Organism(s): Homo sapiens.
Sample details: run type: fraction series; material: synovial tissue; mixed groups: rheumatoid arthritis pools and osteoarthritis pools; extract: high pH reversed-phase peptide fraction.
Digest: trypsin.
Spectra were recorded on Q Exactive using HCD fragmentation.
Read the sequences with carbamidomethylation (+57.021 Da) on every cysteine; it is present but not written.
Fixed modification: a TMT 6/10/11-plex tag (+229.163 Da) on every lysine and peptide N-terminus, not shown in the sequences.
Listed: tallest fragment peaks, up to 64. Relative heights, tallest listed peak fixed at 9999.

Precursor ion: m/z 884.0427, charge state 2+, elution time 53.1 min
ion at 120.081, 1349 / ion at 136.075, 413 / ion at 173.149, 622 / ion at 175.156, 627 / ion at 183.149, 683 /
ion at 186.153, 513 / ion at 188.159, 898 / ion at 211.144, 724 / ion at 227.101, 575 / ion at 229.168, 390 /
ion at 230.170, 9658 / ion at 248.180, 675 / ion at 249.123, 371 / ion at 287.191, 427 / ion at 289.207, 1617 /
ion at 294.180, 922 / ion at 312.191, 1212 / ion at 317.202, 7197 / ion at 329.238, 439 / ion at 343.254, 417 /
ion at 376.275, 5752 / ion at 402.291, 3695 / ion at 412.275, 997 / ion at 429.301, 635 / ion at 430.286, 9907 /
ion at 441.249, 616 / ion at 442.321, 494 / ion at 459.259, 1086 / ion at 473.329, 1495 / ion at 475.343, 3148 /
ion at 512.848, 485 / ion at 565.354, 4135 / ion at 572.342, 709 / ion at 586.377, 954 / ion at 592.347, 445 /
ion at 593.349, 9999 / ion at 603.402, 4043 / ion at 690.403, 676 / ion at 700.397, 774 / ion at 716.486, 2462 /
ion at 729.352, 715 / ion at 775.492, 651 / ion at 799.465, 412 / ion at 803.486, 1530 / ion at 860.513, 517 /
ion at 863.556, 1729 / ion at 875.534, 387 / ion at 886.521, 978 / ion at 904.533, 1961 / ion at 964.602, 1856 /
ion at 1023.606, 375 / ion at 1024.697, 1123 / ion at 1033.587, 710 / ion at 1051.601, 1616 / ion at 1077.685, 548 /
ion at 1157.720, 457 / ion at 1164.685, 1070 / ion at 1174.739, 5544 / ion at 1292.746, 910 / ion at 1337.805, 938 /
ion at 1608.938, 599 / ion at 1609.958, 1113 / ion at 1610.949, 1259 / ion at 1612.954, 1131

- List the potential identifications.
  SLYPLTFIQVK
Confidence: 99%

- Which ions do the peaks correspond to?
  593.349 (b3+), 430.286 (b2+), 230.170 (whole tag), 317.202 (b1+), 376.275 (y1+), 1174.739 (y8+), 565.354 (a3+), 603.402 (y3+), 402.291 (a2+), 475.343 (y2+), 716.486 (y4+), 904.533 (b6+), 964.602 (y6+), 863.556 (y5+), 289.207 (a1+), 1051.601 (b7+), 803.486 (b5+), 120.081 (imm. F), 312.191 (PLT internal), 459.259 (PLTF internal), 1164.685 (b8+), 412.275 (b2-H2O+), 886.521 (b6-H2O+), 586.377 (y3-NH3+), 1337.805 (y9+), 294.180 (PLT-H2O internal), 1292.746 (b9+), 700.397 (PLTFIQ internal), 211.144 (PL internal), 1033.587 (b7-H2O+), 572.342 (PLTFI internal), 183.149 (PL-CO internal), 690.403 (b4+), 775.492 (a5+), 1077.685 (y7+), 1157.720 (y8-NH3+), 136.075 (imm. Y), 875.534 (parent-NH3++), 1023.606 (a7+), 249.123 (TF internal)

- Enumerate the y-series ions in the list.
  y1, y2, y3, y4, y5, y6, y7, y8 and y9.